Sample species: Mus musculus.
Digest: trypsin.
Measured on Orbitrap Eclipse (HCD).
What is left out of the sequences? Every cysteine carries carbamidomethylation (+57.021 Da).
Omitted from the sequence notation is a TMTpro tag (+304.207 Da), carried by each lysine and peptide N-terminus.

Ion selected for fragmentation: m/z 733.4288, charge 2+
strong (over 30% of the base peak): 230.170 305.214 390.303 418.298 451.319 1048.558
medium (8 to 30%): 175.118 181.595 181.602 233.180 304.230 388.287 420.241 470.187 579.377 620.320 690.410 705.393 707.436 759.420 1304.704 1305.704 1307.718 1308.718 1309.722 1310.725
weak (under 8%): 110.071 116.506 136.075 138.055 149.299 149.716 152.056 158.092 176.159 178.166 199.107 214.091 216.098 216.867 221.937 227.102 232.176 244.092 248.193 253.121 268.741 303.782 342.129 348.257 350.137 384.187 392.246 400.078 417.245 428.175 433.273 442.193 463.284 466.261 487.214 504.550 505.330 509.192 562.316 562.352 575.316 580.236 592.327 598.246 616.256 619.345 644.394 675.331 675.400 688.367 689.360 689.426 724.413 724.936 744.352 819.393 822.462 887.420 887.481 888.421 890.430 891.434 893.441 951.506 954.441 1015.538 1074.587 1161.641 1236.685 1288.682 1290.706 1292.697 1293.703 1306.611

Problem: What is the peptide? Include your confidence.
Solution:
#1 LPEDQQK 0.99

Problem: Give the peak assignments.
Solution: 305.214 [intact tag], 342.129 [PED internal], 390.303 [a(1)], 418.298 [b(1)], 451.319 [y(1)], 470.187 [PEDQ internal], 562.352 [y(2)-NH3], 579.377 [y(2)], 598.246 [PEDQQ internal], 644.394 [b(3)], 689.426 [y(3)-H2O], 690.410 [y(3)-NH3], 707.436 [y(3)], 759.420 [b(4)], 822.462 [y(4)], 887.481 [b(5)], 951.506 [y(5)], 1015.538 [b(6)], 1048.558 [y(6)]

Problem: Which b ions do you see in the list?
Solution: b1, b3, b4, b5 and b6.